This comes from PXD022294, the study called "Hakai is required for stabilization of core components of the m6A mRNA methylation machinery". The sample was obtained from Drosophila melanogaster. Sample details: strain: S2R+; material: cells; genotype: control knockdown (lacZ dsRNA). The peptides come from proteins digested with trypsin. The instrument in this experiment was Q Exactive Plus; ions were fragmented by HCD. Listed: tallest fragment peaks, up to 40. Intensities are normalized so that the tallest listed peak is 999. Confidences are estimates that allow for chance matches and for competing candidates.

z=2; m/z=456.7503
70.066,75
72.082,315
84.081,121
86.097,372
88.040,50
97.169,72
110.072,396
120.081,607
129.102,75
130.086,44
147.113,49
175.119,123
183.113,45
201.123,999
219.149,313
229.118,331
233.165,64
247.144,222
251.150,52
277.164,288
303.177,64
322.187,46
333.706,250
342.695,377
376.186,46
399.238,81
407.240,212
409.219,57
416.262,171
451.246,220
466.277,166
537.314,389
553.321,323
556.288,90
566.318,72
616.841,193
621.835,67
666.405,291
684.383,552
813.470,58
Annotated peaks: y1 +K at 147.113 | y3 +YR at 466.277 | y4 +A at 537.314 | y5 +F at 684.383 | y5++ at 342.695 | y6++ +L at 399.238 | b2 +DL at 229.118 | b3 +F at 376.186 | y1-H2O at 129.102 | y1-NH3 at 130.086 | a1 at 88.040 | a2 at 201.123 | imm K-NH3 at 84.081 | imm L/I at 86.097 | imm F at 120.081
Ranked matches:
#1 DLFAYRK (high)
Molecular formula: C43H65N11O11
Error: -0.5 ppm
Backbone bonds with an ion: 5 of 6
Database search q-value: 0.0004
Protein match: Lethal(2) giant larvae protein (l(2)gl, P08111)
Location: 22-28
Neutral mass: 911.486 Da
Another precursor seems to contribute: VFLHIQR, 2+, precursor 456.77. Ions: y1 at 175.119 | b2 at 247.144 | y2 at 303.177 | y3 at 416.262 | y4 at 553.321 | y5 at 666.405 | y6 at 813.470